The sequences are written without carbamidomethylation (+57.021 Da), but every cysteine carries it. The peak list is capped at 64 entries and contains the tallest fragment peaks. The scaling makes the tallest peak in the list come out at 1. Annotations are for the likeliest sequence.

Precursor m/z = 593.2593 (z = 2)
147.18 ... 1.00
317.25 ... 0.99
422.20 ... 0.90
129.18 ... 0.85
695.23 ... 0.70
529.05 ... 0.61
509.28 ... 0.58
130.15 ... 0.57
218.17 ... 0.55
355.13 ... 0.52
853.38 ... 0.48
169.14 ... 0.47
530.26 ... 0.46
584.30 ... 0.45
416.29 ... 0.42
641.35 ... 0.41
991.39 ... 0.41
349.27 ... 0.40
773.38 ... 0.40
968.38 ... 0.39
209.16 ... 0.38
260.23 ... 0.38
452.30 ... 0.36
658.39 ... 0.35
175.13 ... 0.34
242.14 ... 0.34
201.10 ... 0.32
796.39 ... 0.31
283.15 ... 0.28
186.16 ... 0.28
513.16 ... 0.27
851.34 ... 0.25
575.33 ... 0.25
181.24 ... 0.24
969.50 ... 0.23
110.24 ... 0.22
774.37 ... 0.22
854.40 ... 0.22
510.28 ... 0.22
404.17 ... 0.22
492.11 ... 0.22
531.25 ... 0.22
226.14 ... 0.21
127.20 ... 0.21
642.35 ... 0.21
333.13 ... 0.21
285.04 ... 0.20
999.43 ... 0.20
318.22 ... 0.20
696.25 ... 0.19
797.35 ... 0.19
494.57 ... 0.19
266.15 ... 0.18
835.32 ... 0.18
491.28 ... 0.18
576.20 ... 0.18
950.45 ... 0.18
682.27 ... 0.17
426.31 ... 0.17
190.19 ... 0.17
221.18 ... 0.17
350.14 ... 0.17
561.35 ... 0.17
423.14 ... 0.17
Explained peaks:
* 110.24 = imm H
* 129.18 = y1-H2O
* 147.18 = y1
* 190.19 = a2
* 218.17 = y2 or b2
* 333.13 = b3
* 355.13 = y3
* 452.30 = y4
* 509.28 = y5
* 510.28 = y5 isotope
* 584.30 = precursor-H2O++
* 682.27 = y6-NH3
* 796.39 = y7
* 797.35 = y7 isotope
* 853.38 = y8
* 854.40 = y8 isotope
* 950.45 = b9-H2O or y9-H2O
* 968.38 = y9 or b9
Candidate sequences:
* GCDGPW[+3.9949]GPHAK [0.90]
Mods: oxidation to kynurenine on W6
Molecular formula: C50H72N16O16S
Mass error: +0.6 ppm
Matched intensity: 32%
Cleavages seen: 6 of 10
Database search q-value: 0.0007
Neutral mass: 1184.504 Da
Stretches of unproven order: G1-D3, P5-W6, H9-A10

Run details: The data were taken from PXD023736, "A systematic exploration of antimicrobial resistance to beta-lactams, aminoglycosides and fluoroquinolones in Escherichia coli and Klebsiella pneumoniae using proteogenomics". The sample was prepared from Escherichia coli. Recorded for this sample: material: cell pellet; medium: Mueller-Hinton II broth; time: overnight culture. Proteins were digested with trypsin. Precursors were fragmented using HCD; instrument: Orbitrap Fusion Lumos. Low-resolution MS/MS; allow 0.5 m/z on fragment masses.